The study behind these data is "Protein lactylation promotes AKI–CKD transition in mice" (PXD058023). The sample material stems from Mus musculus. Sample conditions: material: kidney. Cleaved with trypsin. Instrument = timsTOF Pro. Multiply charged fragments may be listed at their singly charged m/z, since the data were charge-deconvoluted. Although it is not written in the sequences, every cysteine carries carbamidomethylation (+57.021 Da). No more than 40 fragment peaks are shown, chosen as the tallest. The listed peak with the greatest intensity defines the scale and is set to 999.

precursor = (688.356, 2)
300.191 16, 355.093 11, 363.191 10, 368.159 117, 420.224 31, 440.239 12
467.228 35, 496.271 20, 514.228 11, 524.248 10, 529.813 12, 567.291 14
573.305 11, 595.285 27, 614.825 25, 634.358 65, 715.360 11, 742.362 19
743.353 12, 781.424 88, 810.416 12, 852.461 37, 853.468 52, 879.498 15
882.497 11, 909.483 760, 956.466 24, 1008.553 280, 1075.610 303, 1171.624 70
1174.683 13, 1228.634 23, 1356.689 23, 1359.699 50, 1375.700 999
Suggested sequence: FGYVGAFK[+86.0368]CLK (90%)
Mods: hydroxyisobutyrylation on K8 | Intensity explained: 81% | Bonds covered: 8 of 10 | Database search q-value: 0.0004 | Precursor neutral mass: 1374.697 Da | Cleavage: one end was not made by the enzyme
Explained peaks:
- 368.159: b3
- 420.224: y3
- 467.228: b4
- 496.271: y8-NH3^2
- 524.248: b5
- 567.291: a6
- 595.285: b6
- 614.825: y10^2
- 634.358: y4
- 781.424: y5
- 852.461: y6
- 909.483: y7
- 1008.553: y8
- 1171.624: y9
- 1228.634: y10
- 1375.700: p